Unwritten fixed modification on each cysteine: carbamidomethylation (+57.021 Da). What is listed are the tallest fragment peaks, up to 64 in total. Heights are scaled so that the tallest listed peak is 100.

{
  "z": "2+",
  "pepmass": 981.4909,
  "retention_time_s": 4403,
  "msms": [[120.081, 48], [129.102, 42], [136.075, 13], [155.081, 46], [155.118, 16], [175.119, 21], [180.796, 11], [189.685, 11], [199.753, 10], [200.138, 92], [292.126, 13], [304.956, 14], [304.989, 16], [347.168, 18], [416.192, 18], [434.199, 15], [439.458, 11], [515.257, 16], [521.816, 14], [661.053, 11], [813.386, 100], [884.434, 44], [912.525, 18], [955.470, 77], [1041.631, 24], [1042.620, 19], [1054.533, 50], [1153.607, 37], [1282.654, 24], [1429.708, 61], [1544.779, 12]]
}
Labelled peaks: 175.119 is y1 +R | 813.386 is y7 | 884.434 is y8 +A | 955.470 is y9 +A | 1054.533 is y10 +V | 1153.607 is y11 +V | 1282.654 is y12 +E | 1429.708 is y13 +F | 347.168 is b3 +AFQ | 434.199 is b4 +S | 416.192 is b4-18 | 515.257 is b5-18 | 155.081 is int. PG | 120.081 is imm. F | 136.075 is imm. Y
First choice: AFQSVFEVVAAPGSPYHR, probability 0.99
Modifications: none
Elemental formula: C91H132N24O25
Precursor mass error: -6.3 ppm
Intensity explained: 64%
Bond coverage: 10 of 17
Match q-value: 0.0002
Protein: Huntingtin (Htt, P42859)
Position in protein: 3088-3105
Organism: Mus musculus
Neutral mass: 1960.967 Da
Stretches of unproven order: A1-Q3, P12-H17

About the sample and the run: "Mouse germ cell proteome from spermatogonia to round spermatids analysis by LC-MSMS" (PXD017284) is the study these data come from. The sample was sourced from Mus musculus. The sample: material: male germ cells; fraction: fraction 5. The peptides result from digestion with trypsin. Instrument and fragmentation method: Q Exactive HF, HCD.